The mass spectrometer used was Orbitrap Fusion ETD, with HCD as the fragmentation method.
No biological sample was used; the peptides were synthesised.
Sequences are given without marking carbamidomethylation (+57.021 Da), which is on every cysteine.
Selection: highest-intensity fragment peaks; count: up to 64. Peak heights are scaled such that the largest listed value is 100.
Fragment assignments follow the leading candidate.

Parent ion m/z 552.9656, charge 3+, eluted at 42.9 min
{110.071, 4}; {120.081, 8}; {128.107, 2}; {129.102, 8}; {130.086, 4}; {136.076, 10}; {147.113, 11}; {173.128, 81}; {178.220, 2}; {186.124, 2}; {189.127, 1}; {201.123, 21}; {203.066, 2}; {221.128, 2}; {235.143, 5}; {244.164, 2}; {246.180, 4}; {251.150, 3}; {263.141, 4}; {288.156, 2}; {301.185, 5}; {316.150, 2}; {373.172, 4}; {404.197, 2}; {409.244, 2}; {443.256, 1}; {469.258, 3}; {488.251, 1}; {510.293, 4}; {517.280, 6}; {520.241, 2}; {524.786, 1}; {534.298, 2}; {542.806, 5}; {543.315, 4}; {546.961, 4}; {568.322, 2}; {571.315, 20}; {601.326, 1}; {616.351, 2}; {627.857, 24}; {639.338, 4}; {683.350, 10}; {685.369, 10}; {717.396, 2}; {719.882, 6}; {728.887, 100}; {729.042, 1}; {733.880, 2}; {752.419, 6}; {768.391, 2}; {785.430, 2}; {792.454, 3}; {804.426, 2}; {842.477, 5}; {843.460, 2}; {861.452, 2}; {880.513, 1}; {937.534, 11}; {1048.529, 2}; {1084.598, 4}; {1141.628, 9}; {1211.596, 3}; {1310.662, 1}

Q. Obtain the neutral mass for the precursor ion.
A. The expression (m/z − 1.00728) × 3 evaluates to 1655.875 Da.

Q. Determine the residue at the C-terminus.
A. Residue: lysine (K).

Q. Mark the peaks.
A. 147.11: y1, 246.18: y2, 409.24: y3, 510.29: y4, 639.34: y5, 752.42: y6, 880.51: y7, 937.53: y8, 1084.60: y9, 542.81: y9++, 1141.63: y10, 571.32: y10++, 627.86: y11++, 685.37: y12++, 728.89: y13++, 785.43: y14++, 201.12: b2, 288.16: b3, 129.10: y1-H2O, 130.09: y1-NH3, 719.88: y13-H2O++, 173.13: a2, 546.96: precursor-H2O+++, 186.12: GK internal, 203.07: SD internal, 235.14: YV-CO internal, 263.14: YV internal, 316.15: LSD internal, 373.17: SDIG internal, 120.08: Imm-F, 136.08: Imm-Y, 543.32: y9++ isotope

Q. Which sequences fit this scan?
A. SLSDIGFGKLETYVK
Confidence: 0.99

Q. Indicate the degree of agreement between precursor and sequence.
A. Since the calculated m/z is 552.9663, the error works out to -1.2 ppm.

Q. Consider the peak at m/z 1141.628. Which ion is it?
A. m/z 1141.628 corresponds to y10, i.e. the last 10 residues (GFGKLETYVK), charge 1+.